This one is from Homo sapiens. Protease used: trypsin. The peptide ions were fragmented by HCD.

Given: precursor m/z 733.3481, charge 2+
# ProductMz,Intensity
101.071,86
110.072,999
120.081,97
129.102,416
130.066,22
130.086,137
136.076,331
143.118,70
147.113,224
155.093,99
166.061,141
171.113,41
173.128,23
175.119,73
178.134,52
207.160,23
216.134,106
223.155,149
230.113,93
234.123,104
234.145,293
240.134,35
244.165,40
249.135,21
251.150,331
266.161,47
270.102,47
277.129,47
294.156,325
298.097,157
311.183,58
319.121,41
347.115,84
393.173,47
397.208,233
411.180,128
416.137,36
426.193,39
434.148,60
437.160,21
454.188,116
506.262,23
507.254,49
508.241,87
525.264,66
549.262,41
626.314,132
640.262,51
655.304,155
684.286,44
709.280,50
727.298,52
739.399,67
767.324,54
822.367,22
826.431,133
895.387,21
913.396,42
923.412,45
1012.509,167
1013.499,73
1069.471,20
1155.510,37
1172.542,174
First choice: [+43.0058]-LHC[+57.0215]WSLTQYSK (99%)
Cleavages seen: 10 of 10
Observed mass: 1464.682 Da
Fragment assignments: immonium Q 101.071; immonium H 110.072; a1 129.102; y1-NH3 130.086; immonium Y 136.076; y1 147.113; y2-H2O 216.134; int TQ 230.113; y2 234.145; a2 266.161; int HC[+57.0215]-CO 270.102; b2 294.156; int HC[+57.0215] 298.097; int C[+57.0215]W-CO 319.121; int C[+57.0215]W 347.115; int TQY 393.173; y3 397.208; int C[+57.0215]WS-H2O 416.137; a3 426.193; int C[+57.0215]WS 434.148; b3 454.188; int LTQY 506.262; y4-H2O 507.254; y4-NH3 508.241; y4 525.264; y5 626.314; b4 640.262; y10(2+) 655.304; b5-H2O 709.280; b5 727.298; y6 739.399; b6-H2O 822.367; y7 826.431; b7-H2O 923.412; y8 1012.509; y9-NH3 1155.510; y9 1172.542